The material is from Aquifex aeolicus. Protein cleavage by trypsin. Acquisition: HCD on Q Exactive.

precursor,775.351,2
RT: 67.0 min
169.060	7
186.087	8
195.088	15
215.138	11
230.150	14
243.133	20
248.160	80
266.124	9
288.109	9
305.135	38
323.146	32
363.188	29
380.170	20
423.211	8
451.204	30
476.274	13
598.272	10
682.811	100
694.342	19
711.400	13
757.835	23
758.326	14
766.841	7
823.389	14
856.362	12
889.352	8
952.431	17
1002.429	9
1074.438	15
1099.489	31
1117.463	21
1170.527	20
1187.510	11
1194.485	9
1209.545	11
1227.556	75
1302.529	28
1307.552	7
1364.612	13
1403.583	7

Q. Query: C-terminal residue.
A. The residue is lysine (K).

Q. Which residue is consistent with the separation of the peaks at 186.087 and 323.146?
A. Delta = 137.059; match: histidine (H) (residue mass 137.059).

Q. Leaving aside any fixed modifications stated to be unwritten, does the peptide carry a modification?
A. Nope.

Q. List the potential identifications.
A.
#1 GQHGAFEESMIDTK [99%]

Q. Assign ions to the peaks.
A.
ion	m/z
b2-NH3	169.060
b2	186.087
internal HG	195.088
y2-H2O	230.150
y2	248.160
internal QH	266.124
b3-H2O	305.135
b3	323.146
y3	363.188
b4	380.170
a5	423.211
b5	451.204
y4	476.274
b6	598.272
y12(2+)	682.811
y6	694.342
precursor-NH3(2+)	766.841
y7	823.389
b8	856.362
y8	952.431
b10	1074.438
y9	1099.489
y10	1170.527
b11	1187.510
y11-H2O	1209.545
y11	1227.556
b12	1302.529
y12	1364.612
b13	1403.583